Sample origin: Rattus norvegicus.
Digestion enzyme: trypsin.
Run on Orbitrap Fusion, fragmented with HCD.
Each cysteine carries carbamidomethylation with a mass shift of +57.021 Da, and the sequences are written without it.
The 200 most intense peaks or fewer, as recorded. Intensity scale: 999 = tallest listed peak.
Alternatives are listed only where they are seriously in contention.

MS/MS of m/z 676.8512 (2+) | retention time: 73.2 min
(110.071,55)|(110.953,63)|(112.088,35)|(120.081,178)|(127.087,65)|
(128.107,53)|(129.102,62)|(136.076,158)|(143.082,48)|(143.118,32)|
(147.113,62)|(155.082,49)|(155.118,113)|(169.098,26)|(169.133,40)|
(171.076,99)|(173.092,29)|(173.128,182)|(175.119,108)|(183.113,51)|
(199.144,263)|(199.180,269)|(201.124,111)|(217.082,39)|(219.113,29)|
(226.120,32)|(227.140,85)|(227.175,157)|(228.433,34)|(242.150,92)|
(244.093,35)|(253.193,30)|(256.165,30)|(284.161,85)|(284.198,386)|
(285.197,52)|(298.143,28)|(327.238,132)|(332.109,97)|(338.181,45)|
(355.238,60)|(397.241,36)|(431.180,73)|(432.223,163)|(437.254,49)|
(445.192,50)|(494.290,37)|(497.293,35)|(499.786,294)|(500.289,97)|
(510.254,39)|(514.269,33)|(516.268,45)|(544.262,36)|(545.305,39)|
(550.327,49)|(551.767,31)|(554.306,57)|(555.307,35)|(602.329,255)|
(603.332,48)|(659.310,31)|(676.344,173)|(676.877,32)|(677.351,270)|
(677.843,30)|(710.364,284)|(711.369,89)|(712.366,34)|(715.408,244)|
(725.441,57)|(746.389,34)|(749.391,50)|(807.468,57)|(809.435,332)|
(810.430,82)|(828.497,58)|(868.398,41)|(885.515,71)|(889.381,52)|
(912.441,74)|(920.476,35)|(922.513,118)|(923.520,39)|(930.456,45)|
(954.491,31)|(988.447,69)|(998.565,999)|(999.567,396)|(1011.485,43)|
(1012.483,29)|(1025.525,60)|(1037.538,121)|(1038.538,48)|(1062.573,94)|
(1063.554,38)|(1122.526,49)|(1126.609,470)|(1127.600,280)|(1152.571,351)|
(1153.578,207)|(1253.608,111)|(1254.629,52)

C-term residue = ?
Arginine (R)

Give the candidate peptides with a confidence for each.
VTDDLVCLVYR
Assignment confidence: 90%

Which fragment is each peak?
imm R-NH3: 112.088
imm Y: 136.076
a2+: 173.128
y1+: 175.119
b2-H2O+: 183.113
b2+: 201.124
b3-H2O+: 298.143
internal TDD: 332.109
y2+: 338.181
b4+: 431.180
y3+: 437.254
internal TDDL: 445.192
a5+: 516.268
b5+: 544.262
y4+: 550.327
y5+: 710.364
y5+ M+1: 711.369
y5+ M+2: 712.366
y6+: 809.435
y7+: 922.513
y7+ M+1: 923.520
y8+: 1037.538
y8+ M+1: 1038.538
y9+: 1152.571
y9+ M+1: 1153.578
y10+: 1253.608

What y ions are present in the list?
y1, y2, y3, y4, y5, y6, y7, y8, y9 and y10.

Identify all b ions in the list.
b2, b4 and b5.

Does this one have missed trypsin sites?
No, none.